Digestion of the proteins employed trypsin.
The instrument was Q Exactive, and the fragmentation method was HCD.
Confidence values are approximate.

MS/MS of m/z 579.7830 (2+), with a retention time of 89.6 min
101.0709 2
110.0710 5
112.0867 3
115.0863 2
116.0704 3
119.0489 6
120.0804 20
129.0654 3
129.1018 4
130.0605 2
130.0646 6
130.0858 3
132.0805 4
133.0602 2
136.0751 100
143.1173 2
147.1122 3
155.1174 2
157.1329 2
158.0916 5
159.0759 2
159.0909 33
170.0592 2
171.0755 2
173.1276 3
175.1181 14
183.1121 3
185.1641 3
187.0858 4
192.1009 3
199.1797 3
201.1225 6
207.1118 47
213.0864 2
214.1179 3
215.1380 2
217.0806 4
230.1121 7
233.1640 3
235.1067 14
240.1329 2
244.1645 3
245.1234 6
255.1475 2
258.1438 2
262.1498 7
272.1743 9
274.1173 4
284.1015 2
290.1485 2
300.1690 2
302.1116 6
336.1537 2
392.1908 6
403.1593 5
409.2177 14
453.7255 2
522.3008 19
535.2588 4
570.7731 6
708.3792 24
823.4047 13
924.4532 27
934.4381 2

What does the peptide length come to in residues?
Number of residues: 9.

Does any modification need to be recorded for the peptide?
No, none to report.

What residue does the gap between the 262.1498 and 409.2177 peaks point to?
The residue mass of phenylalanine (F) is 147.0684, which matches the gap of 147.0679.

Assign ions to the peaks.
Imm-R-NH3: 112.0867
Imm-F: 120.0804
Imm-Y: 136.0751
y1-NH3: 158.0916
Imm-W: 159.0909
y1: 175.1181
a2: 207.1118
internal TD: 217.0806
b2: 235.1067
y2-NH3: 245.1234
y2: 262.1498
internal WI-CO: 272.1743
internal DW-CO: 274.1173
internal WI: 300.1690
internal DW: 302.1116
b3: 336.1537
y3-NH3: 392.1908
internal TDW: 403.1593
y3: 409.2177
y7-H2O++: 453.7255
y4: 522.3008
y8-H2O++: 535.2588
p-H2O++: 570.7731
y5: 708.3792
y6: 823.4047
y7: 924.4532

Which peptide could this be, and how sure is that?
AYTDWIFSR
Probability correct: 0.99

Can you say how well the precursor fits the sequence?
Calculated m/z: 579.7826; error: +0.8 ppm.